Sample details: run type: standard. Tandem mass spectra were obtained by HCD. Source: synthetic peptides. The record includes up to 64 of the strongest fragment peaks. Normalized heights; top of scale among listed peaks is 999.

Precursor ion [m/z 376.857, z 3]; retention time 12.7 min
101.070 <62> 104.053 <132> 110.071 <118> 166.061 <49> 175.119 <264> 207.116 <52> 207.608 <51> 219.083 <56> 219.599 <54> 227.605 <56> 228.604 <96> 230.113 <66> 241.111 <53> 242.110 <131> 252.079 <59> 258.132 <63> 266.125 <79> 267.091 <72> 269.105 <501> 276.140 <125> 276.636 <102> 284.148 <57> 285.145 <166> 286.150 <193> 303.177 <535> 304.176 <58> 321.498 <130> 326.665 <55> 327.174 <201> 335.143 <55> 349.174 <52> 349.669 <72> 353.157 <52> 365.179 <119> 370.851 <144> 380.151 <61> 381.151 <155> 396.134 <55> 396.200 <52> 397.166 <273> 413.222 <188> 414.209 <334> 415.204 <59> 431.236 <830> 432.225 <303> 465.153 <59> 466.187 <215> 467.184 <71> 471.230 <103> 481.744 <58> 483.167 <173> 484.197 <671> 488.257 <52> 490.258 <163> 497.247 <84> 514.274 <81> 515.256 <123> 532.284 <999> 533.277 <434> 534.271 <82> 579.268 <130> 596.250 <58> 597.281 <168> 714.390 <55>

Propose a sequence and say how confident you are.
MHQSLTQQR (99%)

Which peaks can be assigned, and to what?
ion	m/z
y4	532.284
y3	431.236
b4	484.197
y2	303.177
b2	269.105
y3-NH3	414.209
b3	397.166
y1	175.119
b4-H2O	466.187
y2-NH3	286.150
y3-H2O	413.222
b5	597.281
y8-H2O++	490.258
prec-H2O+++	370.851
immonium M	104.053
b5-H2O	579.268
y4-NH3	515.256
immonium H	110.071
y4-H2O	514.274
internal HQ	266.125
b6++	349.669
internal TQ	230.113
y4-NH3++	258.132
immonium Q	101.070
y6-H2O	714.390
internal HQS-H2O	335.143
a2	241.111
internal HQS	353.157
y3-NH3++	207.608

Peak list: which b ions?
b2, b3, b4, b5 and b6.

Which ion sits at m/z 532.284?
The ion observed at m/z 532.284 is y4. It represents the last 4 residues (TQQR), charge 1+.

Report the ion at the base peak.
Assignment for m/z 532.284: y4, i.e. the last 4 residues (TQQR), charge 1+.